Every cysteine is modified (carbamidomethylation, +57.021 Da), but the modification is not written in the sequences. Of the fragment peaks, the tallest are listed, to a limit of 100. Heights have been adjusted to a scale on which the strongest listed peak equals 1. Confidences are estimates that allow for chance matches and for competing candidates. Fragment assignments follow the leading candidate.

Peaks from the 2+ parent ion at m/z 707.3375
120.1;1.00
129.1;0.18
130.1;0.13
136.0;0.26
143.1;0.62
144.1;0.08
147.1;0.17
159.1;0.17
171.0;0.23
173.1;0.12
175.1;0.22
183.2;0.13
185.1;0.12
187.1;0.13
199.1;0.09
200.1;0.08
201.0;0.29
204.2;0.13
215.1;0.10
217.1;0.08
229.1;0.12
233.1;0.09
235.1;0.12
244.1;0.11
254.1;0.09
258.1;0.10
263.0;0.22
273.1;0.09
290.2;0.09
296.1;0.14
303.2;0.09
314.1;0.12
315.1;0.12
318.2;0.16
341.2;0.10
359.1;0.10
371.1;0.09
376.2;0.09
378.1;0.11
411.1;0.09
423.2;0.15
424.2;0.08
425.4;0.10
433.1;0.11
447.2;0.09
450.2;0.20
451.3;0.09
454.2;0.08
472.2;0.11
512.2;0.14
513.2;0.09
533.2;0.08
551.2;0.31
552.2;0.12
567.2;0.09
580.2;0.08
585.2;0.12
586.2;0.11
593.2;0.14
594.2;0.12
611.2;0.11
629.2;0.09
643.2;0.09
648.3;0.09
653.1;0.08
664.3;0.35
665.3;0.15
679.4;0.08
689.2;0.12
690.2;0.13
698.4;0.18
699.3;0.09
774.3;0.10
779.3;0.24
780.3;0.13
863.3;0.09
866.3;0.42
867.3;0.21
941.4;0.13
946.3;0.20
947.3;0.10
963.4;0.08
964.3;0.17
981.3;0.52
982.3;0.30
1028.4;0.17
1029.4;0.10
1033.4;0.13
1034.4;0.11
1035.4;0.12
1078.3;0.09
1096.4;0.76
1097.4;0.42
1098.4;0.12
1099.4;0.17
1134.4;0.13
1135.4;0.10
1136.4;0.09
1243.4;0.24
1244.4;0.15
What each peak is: imm. F (120.1), y9+ (1096.4), a2+ (143.1), y8+ (981.3), y7+ (866.3), y9+ M+1 (1097.4), y5+ (664.3), y4+ (551.2), y8+ M+1 (982.3), y10+ (1243.4), y6+ (779.3), b2+ (171.0), y1+ (175.1), y7+ M+1 (867.3), y3+ (450.2), b9-H2O+ (946.3), precursor-H2O++ (698.4), b9+ (964.3), b3+ (318.2), y10+ M+1 (1244.4), y5+ M+1 (665.3), y6+ M+1 (780.3), y4+ M+1 (552.2), b4+ (433.1), b9-H2O+ M+1 (947.3), y2+ (303.2), a3+ (290.2), b8+ (863.3), y4-H2O+ (533.2), y8-H2O+ (963.4)
Interpretation: GLFDDSDLTFQR
Certainty: very high, 99%
Modified residues: none
Molecular formula: C62H92N16O22
Intensity explained: 49%
Protein match: Uncharacterized protein (A0A913WWD4)
Order not fixed by the main ion series: G1-L2

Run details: The sample was sourced from Exaiptasia diaphana. The enzyme used for digestion was trypsin. Acquired on Orbitrap Fusion Lumos with HCD. Expect fragment mass errors of up to 0.5 m/z.